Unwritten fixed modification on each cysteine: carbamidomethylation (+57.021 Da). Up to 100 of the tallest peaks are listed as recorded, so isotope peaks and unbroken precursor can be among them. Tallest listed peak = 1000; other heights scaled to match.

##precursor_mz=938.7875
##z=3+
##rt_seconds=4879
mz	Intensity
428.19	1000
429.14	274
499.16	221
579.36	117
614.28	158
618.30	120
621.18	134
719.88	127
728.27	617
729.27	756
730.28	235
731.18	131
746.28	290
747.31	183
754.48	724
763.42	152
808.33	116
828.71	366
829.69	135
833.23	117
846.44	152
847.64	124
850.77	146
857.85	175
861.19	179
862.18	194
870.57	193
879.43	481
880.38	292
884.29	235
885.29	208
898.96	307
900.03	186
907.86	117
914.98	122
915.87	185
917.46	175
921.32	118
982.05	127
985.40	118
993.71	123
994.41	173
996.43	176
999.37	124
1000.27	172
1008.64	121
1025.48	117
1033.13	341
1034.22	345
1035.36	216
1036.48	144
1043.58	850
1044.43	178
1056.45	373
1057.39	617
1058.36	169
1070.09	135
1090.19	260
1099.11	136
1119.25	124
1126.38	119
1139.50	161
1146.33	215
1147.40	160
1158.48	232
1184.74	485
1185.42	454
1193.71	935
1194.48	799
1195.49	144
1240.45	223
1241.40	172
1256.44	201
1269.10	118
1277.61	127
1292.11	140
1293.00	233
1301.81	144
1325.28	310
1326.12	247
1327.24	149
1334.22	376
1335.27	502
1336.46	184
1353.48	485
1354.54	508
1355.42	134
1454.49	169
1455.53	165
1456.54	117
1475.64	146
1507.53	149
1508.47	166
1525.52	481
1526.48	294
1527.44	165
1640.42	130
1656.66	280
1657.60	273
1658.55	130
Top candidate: IVEYLQSYDEITAMTGDGVNDAPALK selected as M+1
Posterior probability: 85%
PTMs: none
Molecular formula: C123H193N29O44S
Precursor neutral mass: 2813.341 Da (M+1 peak)
Assignments: 428.19 -> y4; 429.14 -> y4 M+1; 499.16 -> y5; 579.36 -> y12(2+); 614.28 -> y6; 618.30 -> b5; 728.27 -> y7; 729.27 -> b6-NH3; 730.28 -> b6-NH3 M+1; 746.28 -> b6; 747.31 -> b6 M+1; 754.48 -> b13-H2O(2+); 763.42 -> b13(2+); 828.71 -> b14(2+); 879.43 -> b15(2+); 884.29 -> y9; 898.96 -> b16-H2O(2+); 907.86 -> b16(2+); 996.43 -> b8; 999.37 -> y10; 1043.58 -> b19(2+); 1056.45 -> y11; 1139.50 -> y12-H2O; 1193.71 -> b22(2+); 1240.45 -> b10; 1241.40 -> b10 M+1; 1277.61 -> b24(2+); 1325.28 -> b25-H2O(2+); 1334.22 -> b25(2+); 1353.48 -> b11; 1354.54 -> b11 M+1; 1525.52 -> b13; 1526.48 -> b13 M+1; 1656.66 -> b14; 1657.60 -> b14 M+1

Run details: Proteins were digested with trypsin. The data were collected using CID fragmentation. Fragment masses are of low resolution, good to about 0.5 m/z.